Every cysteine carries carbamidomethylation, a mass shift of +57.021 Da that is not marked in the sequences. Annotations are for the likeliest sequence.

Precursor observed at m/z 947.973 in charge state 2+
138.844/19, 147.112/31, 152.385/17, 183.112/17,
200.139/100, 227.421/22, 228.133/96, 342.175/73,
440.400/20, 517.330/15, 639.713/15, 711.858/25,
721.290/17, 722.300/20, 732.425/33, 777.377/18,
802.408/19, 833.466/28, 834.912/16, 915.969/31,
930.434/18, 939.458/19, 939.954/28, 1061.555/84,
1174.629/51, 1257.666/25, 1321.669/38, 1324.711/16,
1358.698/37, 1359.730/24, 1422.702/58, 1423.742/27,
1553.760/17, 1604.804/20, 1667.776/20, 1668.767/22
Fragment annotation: 147.11 y1; 200.14 a2; 228.13 b2; 342.18 b3; 517.33 y4; 711.86 y12^2+; 721.29 b6; 732.43 y6; 777.38 y13^2+; 833.47 y7; 915.97 precursor-CH4SO^2+; 930.43 b8-H2O; 939.46 precursor-NH3^2+; 939.95 precursor-NH3^2+ isotope; 1061.56 y9; 1174.63 y10; 1257.67 y11-CH4SO; 1321.67 y11; 1422.70 y12; 1553.76 y13; 1667.78 y14; 1668.77 y14 isotope
Rank 1: NINMTM[+15.9949]INNTNTELKK
Match confidence: 0.99
Alternative assignments: none found
Calculated monoisotopic mass: 1893.9288 Da; Intensity explained: 75%; Cleavages seen: 10 of 15; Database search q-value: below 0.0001; Residues the ladder does not order: N1-I2, N11-T12, E13-K15

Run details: The sample was obtained from Bacillus atrophaeus ATCC 9372. Conditions of this sample: strain: ATCC 9372; material: spores; extract: SDS-PAGE single band, trypsin digest. enzyme=trypsin. The data come from Q Exactive HF.